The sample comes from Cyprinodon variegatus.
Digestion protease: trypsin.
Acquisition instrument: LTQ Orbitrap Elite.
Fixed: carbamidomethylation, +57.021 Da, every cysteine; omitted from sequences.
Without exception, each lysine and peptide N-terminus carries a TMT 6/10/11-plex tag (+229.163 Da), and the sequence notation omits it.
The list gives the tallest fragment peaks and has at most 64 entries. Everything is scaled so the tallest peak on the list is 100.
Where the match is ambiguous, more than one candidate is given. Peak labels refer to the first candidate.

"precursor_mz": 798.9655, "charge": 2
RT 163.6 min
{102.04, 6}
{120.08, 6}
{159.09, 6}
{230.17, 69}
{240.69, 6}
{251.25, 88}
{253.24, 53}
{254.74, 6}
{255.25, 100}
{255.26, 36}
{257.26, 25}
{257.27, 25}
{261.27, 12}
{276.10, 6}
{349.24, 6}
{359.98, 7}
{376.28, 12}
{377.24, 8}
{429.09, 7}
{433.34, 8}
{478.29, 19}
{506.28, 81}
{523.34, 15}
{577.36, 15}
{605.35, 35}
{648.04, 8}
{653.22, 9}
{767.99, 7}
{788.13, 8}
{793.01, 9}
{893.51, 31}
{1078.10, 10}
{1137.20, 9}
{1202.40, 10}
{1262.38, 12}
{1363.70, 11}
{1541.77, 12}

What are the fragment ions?
376.28 = y1 | 523.34 = y2 | 893.51 = y5 | 377.24 = b1 | 506.28 = b2 | 605.35 = b3 | 349.24 = a1 | 478.29 = a2 | 577.36 = a3 | 120.08 = Imm-F | 159.09 = Imm-W | 230.17 = cleaved tag

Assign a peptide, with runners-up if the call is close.
FEVVPSWFK
ID confidence: 99%

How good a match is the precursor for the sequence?
The m/z calculates to 798.9631, so the error is +2.9 ppm.

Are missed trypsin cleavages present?
None were missed.

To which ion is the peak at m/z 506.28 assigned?
m/z 506.28: b2, the first 2 residues (FE), charge 1+.

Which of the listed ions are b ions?
b1, b2 and b3.